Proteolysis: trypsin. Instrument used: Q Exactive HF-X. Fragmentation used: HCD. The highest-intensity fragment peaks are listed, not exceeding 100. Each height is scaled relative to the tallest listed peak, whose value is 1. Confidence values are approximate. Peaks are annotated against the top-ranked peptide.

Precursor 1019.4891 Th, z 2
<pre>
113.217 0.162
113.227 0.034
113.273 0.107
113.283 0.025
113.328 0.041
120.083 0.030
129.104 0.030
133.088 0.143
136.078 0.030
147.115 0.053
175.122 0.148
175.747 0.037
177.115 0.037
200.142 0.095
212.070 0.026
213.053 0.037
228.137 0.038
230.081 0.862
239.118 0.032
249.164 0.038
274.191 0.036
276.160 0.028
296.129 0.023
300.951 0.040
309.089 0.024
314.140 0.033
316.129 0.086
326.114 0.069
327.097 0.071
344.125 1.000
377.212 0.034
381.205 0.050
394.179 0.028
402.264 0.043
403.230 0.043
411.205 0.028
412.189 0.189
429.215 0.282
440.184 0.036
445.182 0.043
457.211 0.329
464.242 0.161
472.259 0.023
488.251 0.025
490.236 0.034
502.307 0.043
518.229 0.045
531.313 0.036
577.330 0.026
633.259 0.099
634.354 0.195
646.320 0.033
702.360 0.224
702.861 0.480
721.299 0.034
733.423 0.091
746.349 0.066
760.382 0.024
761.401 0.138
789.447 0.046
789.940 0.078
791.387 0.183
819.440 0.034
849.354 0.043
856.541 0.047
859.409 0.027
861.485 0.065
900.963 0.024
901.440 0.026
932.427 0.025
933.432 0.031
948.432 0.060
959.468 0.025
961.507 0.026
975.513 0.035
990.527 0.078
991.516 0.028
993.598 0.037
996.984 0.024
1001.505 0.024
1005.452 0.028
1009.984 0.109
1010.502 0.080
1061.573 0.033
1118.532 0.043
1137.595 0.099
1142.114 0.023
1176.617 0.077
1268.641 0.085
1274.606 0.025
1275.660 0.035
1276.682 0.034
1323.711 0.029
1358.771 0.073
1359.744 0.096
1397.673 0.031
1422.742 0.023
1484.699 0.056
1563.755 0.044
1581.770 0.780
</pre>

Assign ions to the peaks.
y1 +K 147.12 | y2 +E 276.16 | y3 +T 377.21 | y4 +S 464.24 | y5 +I 577.33 | y6 +G 634.35 | y7 +V 733.42 | y8 +Q 861.49 | y9 +E 990.53 | y10 +F 1137.60 | y11 +M 1268.64 | y12 +E 1397.67 | y14 +PS 1581.77 | y14++ 791.39 | b2 +ND 230.08 | b3 +N 344.13 | b4 +I 457.21 | y1-H2O 129.10 | y14-H2O 1563.76 | b2-H2O 212.07 | b2-NH3 213.05 | b3-H2O 326.11 | b3-NH3 327.10 | b4-NH3 440.18 | a3 316.13 | a4 429.22 | internal NI-CO 200.14 | internal NI 228.14 | internal PSE-H2O 296.13 | internal PSE 314.14 | internal PSEM 445.18 | internal PSEMFE 721.30 | immonium F 120.08

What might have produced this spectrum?
NDNIPSEMFEQVGISTEK
How sure: 0.99

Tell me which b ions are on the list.
b2, b3 and b4.

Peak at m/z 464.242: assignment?
It is y4 at m/z 464.242: the last 4 residues (STEK), charge 1+.

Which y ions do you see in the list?
y1, y2, y3, y4, y5, y6, y7, y8, y9, y10, y11, y12 and y14.

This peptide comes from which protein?
ABC transporter permease (oppC, A0A1D2KNP5, Brochothrix thermosphacta), residues 6 to 23.